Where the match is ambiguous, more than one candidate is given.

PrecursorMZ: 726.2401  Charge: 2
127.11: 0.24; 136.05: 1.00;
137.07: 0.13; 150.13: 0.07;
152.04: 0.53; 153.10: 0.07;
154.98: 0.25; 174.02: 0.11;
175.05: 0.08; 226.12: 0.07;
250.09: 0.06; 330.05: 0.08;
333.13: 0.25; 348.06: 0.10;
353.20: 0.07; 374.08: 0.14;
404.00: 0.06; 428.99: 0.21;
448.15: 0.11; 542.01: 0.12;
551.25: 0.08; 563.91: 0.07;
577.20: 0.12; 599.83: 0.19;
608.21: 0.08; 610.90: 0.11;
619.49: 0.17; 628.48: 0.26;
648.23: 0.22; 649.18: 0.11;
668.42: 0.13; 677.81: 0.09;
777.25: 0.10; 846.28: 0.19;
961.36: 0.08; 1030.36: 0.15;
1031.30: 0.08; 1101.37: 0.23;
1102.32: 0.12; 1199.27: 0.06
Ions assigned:
127.11 → a(2)
154.98 → b(2)
175.05 → y(1)
226.12 → b(3)
333.13 → y(3)
448.15 → y(4)
577.20 → y(5)
648.23 → y(6)
649.18 → y(6) isotope
777.25 → y(7)
846.28 → y(8)-98
961.36 → y(9)-98
1199.27 → y(11)-98
Assignment: GPAS(+79.97)DS(+79.97)EAEDASR
Certainty: 99%
Modified residues: phosphorylation on S4 and phosphorylation on S6
Precursor error: +0.4 ppm
Matched intensity: 30%
Backbone bonds with an ion: 8 of 12
Source protein: Protein IWS1 homolog (Iws1, Q8C1D8)
Taxon: Mus musculus
Observed mass: 1450.466 Da
Residues the ladder does not order: G1-P2, S4-S6, A11-S12

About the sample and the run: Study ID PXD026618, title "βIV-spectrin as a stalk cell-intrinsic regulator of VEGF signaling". Organism of origin: Mus musculus. Recorded for this sample: material: endothelial cells; extract: phosphopeptide enrichment, TiO2. Instrument used: Orbitrap Fusion Lumos. Expect fragment mass errors of up to 0.5 m/z.